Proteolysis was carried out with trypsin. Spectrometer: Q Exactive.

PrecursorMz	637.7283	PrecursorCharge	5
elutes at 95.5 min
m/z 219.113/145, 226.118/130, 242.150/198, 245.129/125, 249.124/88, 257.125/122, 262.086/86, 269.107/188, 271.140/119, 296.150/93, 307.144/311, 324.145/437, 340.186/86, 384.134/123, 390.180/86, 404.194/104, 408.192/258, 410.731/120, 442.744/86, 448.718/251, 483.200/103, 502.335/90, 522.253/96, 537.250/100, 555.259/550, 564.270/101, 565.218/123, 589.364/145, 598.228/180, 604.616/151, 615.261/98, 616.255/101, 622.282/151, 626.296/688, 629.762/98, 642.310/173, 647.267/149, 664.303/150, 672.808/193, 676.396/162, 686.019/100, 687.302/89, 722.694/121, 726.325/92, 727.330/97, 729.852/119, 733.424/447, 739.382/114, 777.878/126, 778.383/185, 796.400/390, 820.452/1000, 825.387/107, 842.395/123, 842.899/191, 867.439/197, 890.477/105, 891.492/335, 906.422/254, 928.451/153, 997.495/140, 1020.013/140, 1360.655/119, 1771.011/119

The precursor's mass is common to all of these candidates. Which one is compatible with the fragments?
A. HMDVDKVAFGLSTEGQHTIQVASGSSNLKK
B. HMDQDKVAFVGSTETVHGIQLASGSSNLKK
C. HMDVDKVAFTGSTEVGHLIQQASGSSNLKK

C
Matched b and y fragment ions: 15 for A, 9 for B and 19 for C.

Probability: 99%
Assignments:
- b2, 269.107
- b3, 384.134
- b7-18^2, 404.194
- y8^2, 410.731
- b8^2, 448.718
- b4, 483.200
- y4, 502.335
- b9^2, 522.253
- b10-17^2, 564.270
- y5, 589.364
- b5, 598.228
- b17^3, 604.616
- b18^3, 642.310
- y6, 676.396
- b20^3, 722.694
- b6, 726.325
- y7, 733.424
- y8, 820.452
- b7, 825.387
- y9, 891.492
- b17^2, 906.422